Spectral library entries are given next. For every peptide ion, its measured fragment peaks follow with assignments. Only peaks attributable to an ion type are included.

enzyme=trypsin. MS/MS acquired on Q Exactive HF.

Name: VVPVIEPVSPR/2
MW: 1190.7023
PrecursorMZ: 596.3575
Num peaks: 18
169.1331 74 internal VP-CO
171.1493 21 a2
175.1187 3 y1
197.1281 72 internal VP
199.1434 5 b2
243.1329 4 internal IE
272.1719 3 y2
278.1653 3 y5^2
296.1949 3 b3
310.2112 20 internal PVI
359.2028 5 y3
439.2543 15 internal PVIE
497.2896 22 y9^2
555.3228 99 y5
684.3665 37 y6
797.4508 100 y7
896.5157 19 y8
993.5704 29 y9
Conf.: confident, 99%

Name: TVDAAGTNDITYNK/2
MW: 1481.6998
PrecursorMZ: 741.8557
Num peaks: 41
159.0757 7 internal GT
173.1277 100 a2
187.0706 12 internal DA
201.1224 29 b2
215.1018 5 internal VD
230.0764 1 internal ND
237.1227 1 internal TY-CO
243.1444 1 y2-H2O
244.1273 4 y2-NH3
258.1076 5 internal DAA
261.1547 14 y2
265.1180 1 internal TY
278.1118 1 internal YN
286.1375 5 internal VDA
298.1384 5 b3-H2O
315.1292 1 internal DAAG
316.1489 32 b3
331.1229 3 internal TND
343.1620 2 internal NDI
359.1925 2 a4
369.1765 5 b4-H2O
387.1856 9 b4
388.1443 5 internal GTND
424.2174 14 y3
440.2101 4 b5-H2O
458.2228 3 b5
497.2341 1 b6-H2O
507.2548 1 y4-H2O
525.2646 28 y4
638.3517 7 y5
753.3749 3 y6
867.4156 6 y7
968.4622 7 y8
1007.4733 4 y9-H2O
1025.4856 30 y9
1078.5127 1 y10-H2O
1096.5197 16 y10
1167.5577 10 y11
1264.5714 3 y12-H2O
1265.5751 3 y12-H2O iso1
1282.5819 22 y12
Conf.: confident, 99%

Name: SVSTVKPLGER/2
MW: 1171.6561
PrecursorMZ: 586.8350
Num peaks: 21
159.1123 80 a2
171.0760 7 internal ST-H2O
175.1184 12 y1
187.1070 39 b2
189.0867 3 internal ST
228.1700 8 internal VK
256.1286 8 b3-H2O
268.1645 2 internal PLG
274.1385 7 b3
357.1751 29 b4-H2O
361.1812 3 y3
375.1876 3 b4
397.2050 2 internal PLGE
456.2475 8 b5-H2O
493.7838 24 y9^2
554.2947 7 y5-NH3
571.3186 100 y5
798.4823 23 y7
899.5308 15 y8
968.5417 3 y9-H2O
986.5600 55 y9
Conf.: confident, 99%